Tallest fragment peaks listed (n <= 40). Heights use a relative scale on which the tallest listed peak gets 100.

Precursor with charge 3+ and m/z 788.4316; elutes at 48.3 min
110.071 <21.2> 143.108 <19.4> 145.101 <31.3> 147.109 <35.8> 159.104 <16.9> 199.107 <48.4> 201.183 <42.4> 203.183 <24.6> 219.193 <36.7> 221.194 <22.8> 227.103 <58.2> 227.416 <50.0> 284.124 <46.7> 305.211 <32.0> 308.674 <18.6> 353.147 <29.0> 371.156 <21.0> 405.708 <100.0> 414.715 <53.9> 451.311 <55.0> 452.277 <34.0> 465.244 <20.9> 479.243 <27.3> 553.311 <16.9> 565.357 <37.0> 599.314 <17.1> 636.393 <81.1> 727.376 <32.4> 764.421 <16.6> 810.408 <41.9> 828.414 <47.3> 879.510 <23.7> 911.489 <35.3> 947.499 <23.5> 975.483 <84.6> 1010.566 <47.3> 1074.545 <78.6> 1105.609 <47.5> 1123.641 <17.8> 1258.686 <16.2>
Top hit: [+304.2054]-FM[+15.9949]QTFVLAPEGSVANK[+304.2054]
Chance of being right: 99%
Also possible: none
PTMs: an iTRAQ 8-plex tag on the N-terminus, oxidation on M2 and an iTRAQ 8-plex tag on K16 | Explained intensity: 53% | Cleavages seen: 11 of 15 | Organism: Capra hircus
Annotated peaks: 284.124 int. PEG; 305.211 intact tag; 371.156 int. PEGS; 451.311 y1; 452.277 b1; 553.311 y8 2+; 565.357 y2; 599.314 b2; 636.393 y3; 727.376 b3; 764.421 b4-CH4SO; 810.408 b4-H2O; 828.414 b4; 879.510 y6; 911.489 b5-CH4SO; 947.499 y15-H2O 2+; 975.483 b5; 1074.545 b6; 1105.609 y8; 1123.641 b7-CH4SO; 1258.686 b8

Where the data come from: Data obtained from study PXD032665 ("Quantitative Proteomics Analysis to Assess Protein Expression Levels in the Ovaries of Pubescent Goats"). Sample source (organism): Capra hircus. Sample conditions: strain: Anhui white goat; material: ovary; itraq mix: prepubertal and pubertal ovaries. The enzyme used for digestion was trypsin. MS instrument: Q Exactive HF.